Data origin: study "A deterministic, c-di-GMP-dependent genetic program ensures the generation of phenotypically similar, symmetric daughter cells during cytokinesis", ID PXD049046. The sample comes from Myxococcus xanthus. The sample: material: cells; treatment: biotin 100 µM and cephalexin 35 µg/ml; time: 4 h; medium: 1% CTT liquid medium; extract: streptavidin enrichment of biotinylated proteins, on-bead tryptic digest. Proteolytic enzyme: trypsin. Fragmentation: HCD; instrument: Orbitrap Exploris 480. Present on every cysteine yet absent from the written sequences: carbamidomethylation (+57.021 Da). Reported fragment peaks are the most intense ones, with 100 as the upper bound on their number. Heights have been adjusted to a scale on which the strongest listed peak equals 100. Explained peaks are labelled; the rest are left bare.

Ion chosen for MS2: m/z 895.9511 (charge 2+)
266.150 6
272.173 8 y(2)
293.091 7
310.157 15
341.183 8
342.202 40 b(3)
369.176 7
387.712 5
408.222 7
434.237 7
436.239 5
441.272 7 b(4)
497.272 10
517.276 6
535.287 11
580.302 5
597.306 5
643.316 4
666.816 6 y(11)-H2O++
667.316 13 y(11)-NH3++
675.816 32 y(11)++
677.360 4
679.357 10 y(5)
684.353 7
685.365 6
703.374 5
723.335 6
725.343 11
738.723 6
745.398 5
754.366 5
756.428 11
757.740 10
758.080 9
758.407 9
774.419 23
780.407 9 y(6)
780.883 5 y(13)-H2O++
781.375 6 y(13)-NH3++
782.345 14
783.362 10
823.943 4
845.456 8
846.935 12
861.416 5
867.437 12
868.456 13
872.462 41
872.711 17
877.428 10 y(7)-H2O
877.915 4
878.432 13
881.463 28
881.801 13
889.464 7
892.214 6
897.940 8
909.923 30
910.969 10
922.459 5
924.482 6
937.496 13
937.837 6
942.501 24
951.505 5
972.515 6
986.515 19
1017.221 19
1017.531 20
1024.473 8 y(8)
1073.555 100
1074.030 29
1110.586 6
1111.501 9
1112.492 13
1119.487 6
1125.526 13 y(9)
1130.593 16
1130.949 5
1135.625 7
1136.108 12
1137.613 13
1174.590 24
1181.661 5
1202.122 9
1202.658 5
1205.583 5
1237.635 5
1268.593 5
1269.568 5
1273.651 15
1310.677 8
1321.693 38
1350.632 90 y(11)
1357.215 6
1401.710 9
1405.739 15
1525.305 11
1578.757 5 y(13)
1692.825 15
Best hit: VLEVPQTEDTPFYPR 99%
Modifications: none
Formula: C82H123N19O26
Theoretical neutral mass: 1789.8887 Da
Matched intensity: 21%
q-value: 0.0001
Protein match: GDP-mannose 4,6-dehydratase (gmd, A0A4Y6CHP8)
Protein positions: 132-146